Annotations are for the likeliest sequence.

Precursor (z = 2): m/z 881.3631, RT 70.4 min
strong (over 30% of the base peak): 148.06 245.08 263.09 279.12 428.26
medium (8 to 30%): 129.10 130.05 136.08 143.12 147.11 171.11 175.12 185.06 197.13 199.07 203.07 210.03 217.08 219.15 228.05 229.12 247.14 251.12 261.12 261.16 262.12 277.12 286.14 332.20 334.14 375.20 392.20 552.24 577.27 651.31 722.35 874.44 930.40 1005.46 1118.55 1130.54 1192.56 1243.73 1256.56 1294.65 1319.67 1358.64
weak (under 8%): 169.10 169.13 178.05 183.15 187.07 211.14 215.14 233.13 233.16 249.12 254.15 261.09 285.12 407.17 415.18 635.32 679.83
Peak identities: y1-18 at 130.05, y1 at 148.06, a2 at 219.15, y2-18 at 245.08, b2 at 247.14, y2 at 263.09, int. GLD at 286.14, int. FEG at 334.14, y4-18 at 415.18
Peptide candidates:
1) FVFEGMEESGSEGLDE (prob. 60%)
2) anything else (prob. 40%)
Neutral mass: 1760.712 Da

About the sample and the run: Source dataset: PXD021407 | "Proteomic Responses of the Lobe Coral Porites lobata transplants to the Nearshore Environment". The sample comes from Porites lobata. The digesting enzyme was trypsin. MS/MS on Q Exactive, fragmentation by HCD.